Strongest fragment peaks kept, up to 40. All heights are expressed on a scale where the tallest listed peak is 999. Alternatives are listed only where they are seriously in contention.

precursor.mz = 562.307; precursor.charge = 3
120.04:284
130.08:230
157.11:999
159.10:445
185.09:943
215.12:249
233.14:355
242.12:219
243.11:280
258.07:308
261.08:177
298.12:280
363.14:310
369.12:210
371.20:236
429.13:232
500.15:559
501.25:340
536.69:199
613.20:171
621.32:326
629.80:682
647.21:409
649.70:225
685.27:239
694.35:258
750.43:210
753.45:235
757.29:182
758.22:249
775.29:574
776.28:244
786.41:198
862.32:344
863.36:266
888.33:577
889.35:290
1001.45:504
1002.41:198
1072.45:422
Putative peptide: LALEWALIQFHSEK
Confidence: 99%
Alternatives: none in contention
Mods: none; Formula: C80H121N19O21; Calculated mass: 1683.8984 Da; Bonds covered: 11 of 13; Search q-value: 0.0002
Labelled peaks:
- immonium F, 120.04
- a2, 157.11
- immonium W, 159.10
- b2, 185.09
- y2-H2O, 258.07
- b3, 298.12
- y3, 363.14
- y4, 500.15
- y9 2+, 536.69
- b5, 613.20
- y10 2+, 629.80
- y5, 647.21
- y11-H2O 2+, 685.27
- y11 2+, 694.35
- y6-H2O, 757.29
- y6-NH3, 758.22
- y6, 775.29
- y6 13C, 776.28
- y13 2+, 786.41
- y7, 888.33
- y7 13C, 889.35
- y8, 1001.45
- y8 13C, 1002.41
- y9, 1072.45

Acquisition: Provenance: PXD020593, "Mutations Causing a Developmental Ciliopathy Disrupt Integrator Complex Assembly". The study covers Drosophila melanogaster and Homo sapiens. The protease here was trypsin. Instrument of acquisition: Orbitrap Fusion. Fragments were measured at unit resolution, so match them within 0.5 m/z.